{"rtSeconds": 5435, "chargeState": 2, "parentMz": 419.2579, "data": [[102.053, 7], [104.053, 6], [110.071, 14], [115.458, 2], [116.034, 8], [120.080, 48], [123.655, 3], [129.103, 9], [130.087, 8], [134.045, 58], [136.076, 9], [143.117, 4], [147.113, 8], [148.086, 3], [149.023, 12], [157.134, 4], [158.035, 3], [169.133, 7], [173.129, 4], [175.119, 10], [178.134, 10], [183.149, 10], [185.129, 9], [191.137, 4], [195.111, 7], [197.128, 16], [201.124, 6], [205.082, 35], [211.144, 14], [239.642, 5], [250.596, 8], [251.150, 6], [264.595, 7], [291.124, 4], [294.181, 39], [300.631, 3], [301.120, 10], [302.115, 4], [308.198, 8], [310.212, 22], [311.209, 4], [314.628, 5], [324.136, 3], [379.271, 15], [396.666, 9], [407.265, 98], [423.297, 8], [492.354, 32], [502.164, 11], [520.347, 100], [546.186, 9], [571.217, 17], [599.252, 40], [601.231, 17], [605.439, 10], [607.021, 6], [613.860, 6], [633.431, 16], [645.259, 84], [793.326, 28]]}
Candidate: LPPVLIAD, confident
PTMs: none
Formula: C40H68N8O11
Bond coverage: 6 of 7
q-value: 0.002
Protein: Peptidase M20 dimerisation domain-containing protein (g.20345, A0A1B6FBB2)
Position in protein: 17-24
Observed mass: 836.501 Da
Peaks accounted for: 116.034 (y1-H2O), 134.045 (y1), 183.149 (a2), 205.082 (y2), 211.144 (b2), 294.181 (internal PPV), 308.198 (b3), 310.212 (internal PVL), 379.271 (a4), 407.265 (b4), 423.297 (internal PVLI), 492.354 (a5), 520.347 (b5), 605.439 (a6), 633.431 (b6)

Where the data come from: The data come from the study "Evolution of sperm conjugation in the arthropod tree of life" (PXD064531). Recorded for this sample: organism: Cuerna striata; material: spermatostyles (pooled from several males); extract: SDS-PAGE gel slice, in-gel tryptic digest; fraction: gel slice 2. Proteins were cut into peptides with trypsin. Which instrument? Orbitrap Fusion Lumos.